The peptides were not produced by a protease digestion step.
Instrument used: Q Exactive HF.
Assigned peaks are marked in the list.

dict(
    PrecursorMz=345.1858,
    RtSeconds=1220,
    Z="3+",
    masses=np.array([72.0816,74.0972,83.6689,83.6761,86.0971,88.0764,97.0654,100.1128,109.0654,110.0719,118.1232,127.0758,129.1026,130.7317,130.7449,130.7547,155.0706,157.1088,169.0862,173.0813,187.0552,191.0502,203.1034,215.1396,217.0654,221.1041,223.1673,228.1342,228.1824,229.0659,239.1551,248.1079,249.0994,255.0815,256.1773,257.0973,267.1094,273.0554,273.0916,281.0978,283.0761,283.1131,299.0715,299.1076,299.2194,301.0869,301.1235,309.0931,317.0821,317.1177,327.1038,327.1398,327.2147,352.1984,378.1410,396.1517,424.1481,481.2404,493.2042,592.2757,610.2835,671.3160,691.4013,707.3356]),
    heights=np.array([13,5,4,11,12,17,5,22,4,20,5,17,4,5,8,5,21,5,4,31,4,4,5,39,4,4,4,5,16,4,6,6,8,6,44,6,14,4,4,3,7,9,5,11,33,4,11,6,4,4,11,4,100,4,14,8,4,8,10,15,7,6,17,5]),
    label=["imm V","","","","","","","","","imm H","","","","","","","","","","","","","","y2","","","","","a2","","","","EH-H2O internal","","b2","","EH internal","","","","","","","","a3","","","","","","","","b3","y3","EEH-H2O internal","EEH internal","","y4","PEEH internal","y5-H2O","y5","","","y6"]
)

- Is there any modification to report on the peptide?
  No, none.

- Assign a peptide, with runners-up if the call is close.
  RVAPEEHPV (prob. 99%)

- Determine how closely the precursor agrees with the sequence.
  theoretical_mz=345.1857; error=+0.3 ppm.

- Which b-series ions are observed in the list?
  b2 and b3.